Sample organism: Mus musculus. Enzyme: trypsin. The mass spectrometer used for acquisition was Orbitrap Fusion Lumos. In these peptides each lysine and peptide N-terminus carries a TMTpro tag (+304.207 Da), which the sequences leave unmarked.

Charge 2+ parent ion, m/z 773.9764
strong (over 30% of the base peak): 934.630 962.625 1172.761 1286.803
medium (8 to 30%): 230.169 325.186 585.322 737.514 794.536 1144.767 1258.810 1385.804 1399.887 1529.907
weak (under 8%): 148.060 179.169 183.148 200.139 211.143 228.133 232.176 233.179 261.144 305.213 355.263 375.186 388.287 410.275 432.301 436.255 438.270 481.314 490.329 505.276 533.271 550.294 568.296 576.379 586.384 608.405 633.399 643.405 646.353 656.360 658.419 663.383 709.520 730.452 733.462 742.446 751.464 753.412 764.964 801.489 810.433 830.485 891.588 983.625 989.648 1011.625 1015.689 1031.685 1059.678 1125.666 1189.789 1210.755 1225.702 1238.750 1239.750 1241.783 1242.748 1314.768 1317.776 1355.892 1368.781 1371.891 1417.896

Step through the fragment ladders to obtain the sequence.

The neutral mass is 1545.938 Da for the 2+ precursor at m/z 773.9764.

From a start of water plus a proton (19.018), the y ions read from the C-terminal end:
y1 148.060: +129.042 = E
y2 261.144: +113.084 = L/I
y3 375.186: +114.042 = N
y5 585.322: +210.136 = a gap that could be L/I + P
y6 656.360: +71.038 = A
y7 753.412: +97.052 = P
y8 810.433: +57.021 = G
Interval from the last y ion to the full peptide (MH+): 736.51 = K(+304.21) with the terminal +304.21

The b series goes from the N-terminus, and its starting value is a proton (1.007):
b1 737.514: +736.507 = K(+304.21) with the terminal +304.21
b2 794.536: +57.022 = G
b3 891.588: +97.052 = P
b4 962.625: +71.037 = A
b5 1059.678: +97.053 = P
b6 1172.761: +113.083 = L/I
b7 1286.803: +114.042 = N
b8 1399.887: +113.084 = L/I
Final b -> MH+ less water: 129.05 = E

Assigned peptide KGPAPLNLE, theoretical mass 1545.938 Da. The masses do not tell L from I, so that choice is not read from the ladders.

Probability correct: 99%
Fragment annotation: 148.060 (y1), 261.144 (y2), 375.186 (y3), 585.322 (y5), 656.360 (y6), 753.412 (y7), 810.433 (y8), 737.514 (b1), 794.536 (b2), 891.588 (b3), 962.625 (b4), 1059.678 (b5), 1172.761 (b6), 1286.803 (b7), 1399.887 (b8), 568.296 (y5-NH3), 709.520 (a1), 934.630 (a4), 1031.685 (a5), 1144.767 (a6), 1258.810 (a7), 1371.891 (a8), 764.964 (precursor-H2O(2+)), 183.148 (internal-PL-CO), 200.139 (internal-LN-CO), 211.143 (internal-PL), 228.133 (internal-LN), 325.186 (internal-PLN), 438.270 (internal-PLNL), 305.213 (intact tag)